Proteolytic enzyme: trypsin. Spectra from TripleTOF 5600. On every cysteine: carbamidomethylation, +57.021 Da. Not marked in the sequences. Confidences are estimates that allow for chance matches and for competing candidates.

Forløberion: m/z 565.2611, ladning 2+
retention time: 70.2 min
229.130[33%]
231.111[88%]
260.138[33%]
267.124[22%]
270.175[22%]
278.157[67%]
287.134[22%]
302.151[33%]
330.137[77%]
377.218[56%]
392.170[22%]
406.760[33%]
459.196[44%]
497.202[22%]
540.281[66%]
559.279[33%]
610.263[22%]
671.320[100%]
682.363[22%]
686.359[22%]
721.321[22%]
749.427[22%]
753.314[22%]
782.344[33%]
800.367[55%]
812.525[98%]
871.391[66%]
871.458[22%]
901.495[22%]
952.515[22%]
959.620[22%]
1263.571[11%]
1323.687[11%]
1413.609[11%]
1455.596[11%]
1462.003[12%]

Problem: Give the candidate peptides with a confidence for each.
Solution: {"(pyro)-QFAEMYVMK": "good"}

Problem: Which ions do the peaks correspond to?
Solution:
a2: 231.111
y2: 278.157
a3: 302.151
b3: 330.137
y3: 377.218
y6-NH3(2+): 392.170
b4: 459.196
y4: 540.281
y5: 671.320
y6-H2O: 782.344
y6: 800.367
y7: 871.391

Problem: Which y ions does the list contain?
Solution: y2, y3, y4, y5, y6 and y7.